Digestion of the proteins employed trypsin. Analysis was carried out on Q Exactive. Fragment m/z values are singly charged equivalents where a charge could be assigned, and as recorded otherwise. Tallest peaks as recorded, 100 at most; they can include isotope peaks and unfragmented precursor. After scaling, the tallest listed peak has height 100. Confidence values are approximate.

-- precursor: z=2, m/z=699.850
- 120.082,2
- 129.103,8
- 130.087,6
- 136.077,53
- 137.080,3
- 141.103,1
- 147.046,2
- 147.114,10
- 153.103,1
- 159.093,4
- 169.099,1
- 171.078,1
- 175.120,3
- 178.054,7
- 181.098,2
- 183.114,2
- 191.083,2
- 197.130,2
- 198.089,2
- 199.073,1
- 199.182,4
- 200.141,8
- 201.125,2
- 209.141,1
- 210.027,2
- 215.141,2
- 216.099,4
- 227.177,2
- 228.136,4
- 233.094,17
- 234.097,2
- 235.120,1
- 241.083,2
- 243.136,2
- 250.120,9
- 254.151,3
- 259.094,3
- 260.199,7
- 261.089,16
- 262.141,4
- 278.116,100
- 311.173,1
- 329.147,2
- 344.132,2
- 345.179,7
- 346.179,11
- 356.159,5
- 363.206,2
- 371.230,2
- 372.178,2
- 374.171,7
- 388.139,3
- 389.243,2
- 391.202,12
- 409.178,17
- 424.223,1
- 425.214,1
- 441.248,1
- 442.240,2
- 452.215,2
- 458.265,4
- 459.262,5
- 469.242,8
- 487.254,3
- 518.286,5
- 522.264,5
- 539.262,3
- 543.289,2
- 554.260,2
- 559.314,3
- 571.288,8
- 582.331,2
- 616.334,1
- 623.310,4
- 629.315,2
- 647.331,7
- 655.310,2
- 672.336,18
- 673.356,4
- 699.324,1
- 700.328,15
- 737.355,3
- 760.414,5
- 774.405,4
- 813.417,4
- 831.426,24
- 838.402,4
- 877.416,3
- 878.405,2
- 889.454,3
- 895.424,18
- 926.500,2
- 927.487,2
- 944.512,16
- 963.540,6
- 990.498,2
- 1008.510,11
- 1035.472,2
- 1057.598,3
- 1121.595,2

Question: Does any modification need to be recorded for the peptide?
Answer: Yes. On the peptide: oxidation on M10.

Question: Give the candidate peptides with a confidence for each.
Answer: YNILGTNTIM[Oxidation]DK
Chance of being right: 0.99

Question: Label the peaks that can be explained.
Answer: 147.114 [y1+]; 262.141 [y2+]; 409.178 [y3+]; 522.264 [y4+]; 623.310 [y5+]; 737.355 [y6+]; 838.402 [y7+]; 895.424 [y8+]; 1008.510 [y9+]; 1121.595 [y10+]; 278.116 [b2+]; 391.202 [b3+]; 129.103 [y1-H2O+]; 130.087 [y1-NH3+]; 345.179 [y3-CH4SO+]; 458.265 [y4-CH4SO+]; 559.314 [y5-CH4SO+]; 673.356 [y6-CH4SO+]; 774.405 [y7-CH4SO+]; 831.426 [y8-CH4SO+]; 877.416 [y8-H2O+]; 878.405 [y8-NH3+]; 944.512 [y9-CH4SO+]; 990.498 [y9-H2O+]; 1057.598 [y10-CH4SO+]; 261.089 [b2-NH3+]; 374.171 [b3-NH3+]; 487.254 [b4-NH3+]; 250.120 [a2+]; 363.206 [a3+]; 197.130 [TI-H2O internal]; 198.089 [TN-H2O internal]; 199.182 [IL-CO internal]; 200.141 [NI-CO internal]; 215.141 [TI internal]; 216.099 [TN internal]; 227.177 [IL internal]; 228.136 [NI internal]; 136.077 [imm Y]; 137.080 [imm Y isotope]